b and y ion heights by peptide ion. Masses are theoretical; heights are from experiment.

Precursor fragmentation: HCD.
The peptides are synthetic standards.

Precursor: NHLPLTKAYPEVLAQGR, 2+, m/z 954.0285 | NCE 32
	252.109 979 <b(2)+>
	365.193 1000 <b(3)+>
	643.389 33 <y(6)+>
	771.936 303 <y(14)++>
	772.431 219 <y(7)+>
	828.478 144 <y(15)++>
	869.484 236 <y(8)+>
	1032.547 175 <y(9)+>
	1038.573 26 <b(9)+>
	1103.584 282 <y(10)+>
	1231.679 169 <y(11)+>
	1332.727 109 <y(12)+>
	1542.864 608 <y(14)+>

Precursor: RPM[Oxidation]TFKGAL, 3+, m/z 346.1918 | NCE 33
	132.102 471 <y(1)+>
	201.102 103 <b(3)++>
	203.139 45 <y(2)+>
	254.161 1000 <b(2)+>
	388.255 277 <y(4)+>
	401.197 64 <b(3)+>
	502.244 62 <b(4)+>
	535.324 101 <y(5)+>
	649.313 100 <b(5)+>

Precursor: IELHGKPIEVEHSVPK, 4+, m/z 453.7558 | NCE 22
	147.113 48 <y(1)+>
	243.134 311 <b(2)+>
	244.166 212 <y(2)+>
	284.166 34 <y(5)++>
	339.700 135 <b(6)++>
	378.877 239 <y(10)+++>
	430.266 30 <y(4)+>
	461.586 110 <b(12)+++>
	486.268 327 <y(13)+++>
	490.596 33 <b(13)+++>
	493.277 33 <b(4)+>
	509.290 39 <b(9)++>
	523.963 1000 <y(14)+++>
	566.977 854 <y(15)+++>
	567.325 958 <y(5)+>
	567.811 292 <y(10)++>
	623.346 34 <b(11)++>
	660.370 46 <y(12)++>
	678.393 36 <b(6)+>
	785.441 50 <y(14)++>

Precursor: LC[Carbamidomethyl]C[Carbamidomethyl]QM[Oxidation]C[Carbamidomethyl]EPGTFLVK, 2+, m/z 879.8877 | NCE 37
	147.113 322 <y(1)+>
	246.181 296 <y(2)+>
	274.122 418 <b(2)+>
	359.265 213 <y(3)+>
	434.153 112 <b(3)+>
	506.334 201 <y(4)+>
	562.211 52 <b(4)+>
	607.381 74 <y(5)+>
	664.403 62 <y(6)+>
	709.247 48 <b(5)+>
	761.456 1000 <y(7)+>
	869.277 14 <b(6)+>
	890.498 89 <y(8)+>
	998.320 48 <b(7)+>
	1050.529 141 <y(9)+>
	1152.394 10 <b(9)+>
	1197.564 57 <y(10)+>
	1253.442 10 <b(10)+>
	1485.653 12 <y(12)+>

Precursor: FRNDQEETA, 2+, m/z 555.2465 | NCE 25
	191.103 588 <y(2)+>
	320.145 69 <y(3)+>
	395.678 134 <b(6)++>
	460.199 350 <b(7)++>
	510.723 624 <b(8)++>
	533.247 95 <b(4)+>
	661.305 232 <b(5)+>
	790.348 383 <b(6)+>
	919.390 1000 <b(7)+>
	1020.438 52 <b(8)+>

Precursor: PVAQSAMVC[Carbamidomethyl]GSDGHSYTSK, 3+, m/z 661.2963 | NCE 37
	147.113 418 <y(1)+>
	197.128 1000 <b(2)+>
	234.145 536 <y(2)+>
	268.166 629 <b(3)+>
	335.193 262 <y(3)+>
	361.677 47 <y(6)++>
	390.188 86 <y(7)++>
	396.224 264 <b(4)+>
	483.256 184 <b(5)+>
	498.256 176 <y(4)+>
	554.293 381 <b(6)+>
	585.288 396 <y(5)+>
	599.743 237 <y(11)++>
	649.278 107 <y(12)++>
	685.334 311 <b(7)+>
	722.347 164 <y(6)+>
	779.368 467 <y(7)+>
	784.402 55 <b(8)+>
	894.395 165 <y(8)+>
	981.427 155 <y(9)+>
	1038.449 507 <y(10)+>
	1198.479 572 <y(11)+>
	1297.548 230 <y(12)+>
	1428.588 104 <y(13)+>

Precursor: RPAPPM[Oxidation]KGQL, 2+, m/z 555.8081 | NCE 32
	254.161 561 <b(2)+>
	260.156 255 <b(5)++>
	260.160 255 <y(2)+>
	317.182 128 <y(3)+>
	325.198 1000 <b(3)+>
	397.721 89 <b(7)++>
	422.251 309 <b(4)+>
	426.231 468 <b(8)++>
	445.277 275 <y(4)+>
	490.261 652 <b(9)++>
	519.304 145 <b(5)+>
	666.339 963 <b(6)+>
	786.418 345 <y(7)+>
	794.434 505 <b(7)+>
	851.456 418 <b(8)+>
	954.508 119 <y(9)+>

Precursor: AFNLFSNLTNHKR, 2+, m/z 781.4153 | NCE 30
	175.119 232 <y(1)+>
	219.113 441 <b(2)+>
	333.156 718 <b(3)+>
	446.240 115 <b(4)+>
	554.316 169 <y(4)+>
	558.799 158 <y(9)++>
	615.341 144 <y(10)++>
	655.363 143 <y(5)+>
	672.363 168 <y(11)++>
	969.522 1000 <y(8)+>
	1116.591 782 <y(9)+>
	1387.712 144 <b(12)+>

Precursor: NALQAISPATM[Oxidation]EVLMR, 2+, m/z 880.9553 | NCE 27
	186.087 131 <b(2)+>
	299.171 291 <b(3)+>
	427.230 79 <b(4)+>
	498.267 429 <b(5)+>
	532.267 41 <y(9)++>
	611.351 141 <b(6)+>
	698.383 73 <b(7)+>
	794.390 42 <y(6)+>
	966.475 34 <y(8)+>
	1063.527 555 <y(9)+>
	1150.559 1000 <y(10)+>
	1263.644 420 <y(11)+>
	1334.681 387 <y(12)+>
	1462.739 182 <y(13)+>

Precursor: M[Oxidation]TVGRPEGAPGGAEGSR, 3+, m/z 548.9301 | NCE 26
	175.119 6 <y(1)+>
	249.090 113 <b(2)+>
	260.130 4 <y(5)++>
	281.144 5 <b(5)++>
	288.640 4 <y(6)++>
	319.172 39 <y(3)+>
	348.159 31 <b(3)+>
	365.678 1000 <y(8)++>
	394.192 7 <b(7)++>
	401.196 20 <y(9)++>
	422.703 25 <b(8)++>
	448.215 40 <y(4)+>
	458.221 96 <b(9)++>
	506.748 9 <b(10)++>
	519.252 24 <y(5)+>
	535.258 10 <b(11)++>
	542.755 14 <y(12)++>
	561.281 10 <b(5)+>
	563.769 10 <b(12)++>
	576.274 69 <y(6)+>
	620.805 9 <y(13)++>
	633.295 163 <y(7)+>
	649.316 403 <y(14)++>
	698.850 489 <y(15)++>
	730.348 230 <y(8)+>
	749.374 137 <y(16)++>
	787.377 6 <b(7)+>
	801.385 4 <y(9)+>
	844.398 16 <b(8)+>
	858.406 14 <y(10)+>
	915.435 231 <b(9)+>
	1084.502 5 <y(12)+>

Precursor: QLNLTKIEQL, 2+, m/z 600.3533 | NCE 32
	132.102 282 <y(1)+>
	242.150 1000 <b(2)+>
	260.160 248 <y(2)+>
	356.193 285 <b(3)+>
	389.203 73 <y(3)+>
	469.277 110 <b(4)+>
	470.777 35 <b(8)++>
	502.287 37 <y(4)+>
	534.806 173 <b(9)++>
	630.382 350 <y(5)+>
	731.430 666 <y(6)+>
	811.504 78 <b(7)+>
	844.514 229 <y(7)+>
	940.546 193 <b(8)+>
	958.557 591 <y(8)+>
	1068.605 41 <b(9)+>
	1071.641 88 <y(9)+>

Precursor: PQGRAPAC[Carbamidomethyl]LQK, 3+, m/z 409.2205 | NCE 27
	147.113 181 <y(1)+>
	220.124 20 <b(4)++>
	226.119 105 <b(2)+>
	255.643 20 <b(5)++>
	275.171 48 <y(2)+>
	283.140 4 <b(3)+>
	304.169 8 <b(6)++>
	339.688 50 <b(7)++>
	358.692 17 <y(6)++>
	388.255 21 <y(3)+>
	394.210 7 <y(7)++>
	419.703 411 <b(8)++>
	439.241 13 <b(4)+>
	472.261 9 <y(8)++>
	476.245 180 <b(9)++>
	500.771 598 <y(9)++>
	510.278 31 <b(5)+>
	540.274 110 <b(10)++>
	548.286 63 <y(4)+>
	564.801 1000 <y(10)++>
	607.331 3 <b(6)+>
	619.323 22 <y(5)+>
	678.368 38 <b(7)+>
	716.376 35 <y(6)+>
	787.413 13 <y(7)+>
	838.399 76 <b(8)+>
	951.483 50 <b(9)+>

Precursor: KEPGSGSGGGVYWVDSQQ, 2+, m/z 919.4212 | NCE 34
	147.076 1000 <y(1)+>
	275.135 317 <y(2)+>
	362.167 179 <y(3)+>
	457.222 52 <b(11)++>
	477.194 116 <y(4)+>
	499.251 60 <b(5)+>
	538.754 72 <b(12)++>
	556.273 61 <b(6)+>
	576.262 80 <y(5)+>
	631.794 169 <b(13)++>
	643.305 107 <b(7)+>
	738.841 43 <b(15)++>
	757.348 111 <b(9)+>
	762.342 69 <y(6)+>
	814.369 154 <b(10)+>
	913.437 686 <b(11)+>
	1076.501 755 <b(12)+>
	1262.580 190 <b(13)+>
	1361.648 161 <b(14)+>
	1476.675 38 <b(15)+>

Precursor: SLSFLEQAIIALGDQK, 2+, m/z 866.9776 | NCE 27
	147.113 296 <y(1)+>
	201.123 300 <b(2)+>
	275.171 382 <y(2)+>
	288.155 343 <b(3)+>
	447.220 534 <y(4)+>
	560.304 323 <y(5)+>
	631.341 876 <y(6)+>
	744.425 625 <y(7)+>
	876.446 332 <b(8)+>
	928.546 667 <y(9)+>
	989.530 240 <b(9)+>
	1056.605 557 <y(10)+>
	1185.647 1000 <y(11)+>
	1298.731 615 <y(12)+>